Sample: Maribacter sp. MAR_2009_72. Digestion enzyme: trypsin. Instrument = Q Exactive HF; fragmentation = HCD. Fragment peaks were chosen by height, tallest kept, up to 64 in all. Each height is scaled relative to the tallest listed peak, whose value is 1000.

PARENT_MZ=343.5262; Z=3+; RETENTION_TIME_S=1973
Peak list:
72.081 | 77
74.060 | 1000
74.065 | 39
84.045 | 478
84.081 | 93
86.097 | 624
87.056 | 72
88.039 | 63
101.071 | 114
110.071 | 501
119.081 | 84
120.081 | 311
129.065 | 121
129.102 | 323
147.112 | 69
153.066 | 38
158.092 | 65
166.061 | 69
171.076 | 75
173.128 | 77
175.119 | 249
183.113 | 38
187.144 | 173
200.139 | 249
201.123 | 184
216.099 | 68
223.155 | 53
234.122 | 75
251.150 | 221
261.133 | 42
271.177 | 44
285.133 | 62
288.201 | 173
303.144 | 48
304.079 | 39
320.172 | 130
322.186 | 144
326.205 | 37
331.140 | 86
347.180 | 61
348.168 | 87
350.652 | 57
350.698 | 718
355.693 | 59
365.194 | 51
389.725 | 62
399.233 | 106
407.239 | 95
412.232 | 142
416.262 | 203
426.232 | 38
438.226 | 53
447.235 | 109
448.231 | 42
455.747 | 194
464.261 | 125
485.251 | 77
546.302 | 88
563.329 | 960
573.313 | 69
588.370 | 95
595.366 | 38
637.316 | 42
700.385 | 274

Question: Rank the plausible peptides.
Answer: TNLHFQLR
How sure: very high

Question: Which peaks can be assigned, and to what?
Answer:
ion	m/z
y1	175.119
y2	288.201
y3	416.262
y4	563.329
y5	700.385
y5^2	350.698
y6^2	407.239
y7^2	464.261
b2	216.099
y1-17	158.092
y2-17	271.177
y3-17	399.233
y4-17	546.302
y7-17^2	455.747
b4-18	448.231
a1	74.060
int(LH-28)	223.155
int(LH)	251.150
int(HF)	285.133
int(NLH)	365.194
Q-17 immonium	84.045
L/I immonium	86.097
N immonium	87.056
Q immonium	101.071
H immonium	110.071
F immonium	120.081

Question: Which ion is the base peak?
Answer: m/z 74.060 corresponds to a1, i.e. the first residue (T), charge 1+, minus CO.

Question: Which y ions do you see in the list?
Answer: y1, y2, y3, y4, y5, y6 and y7.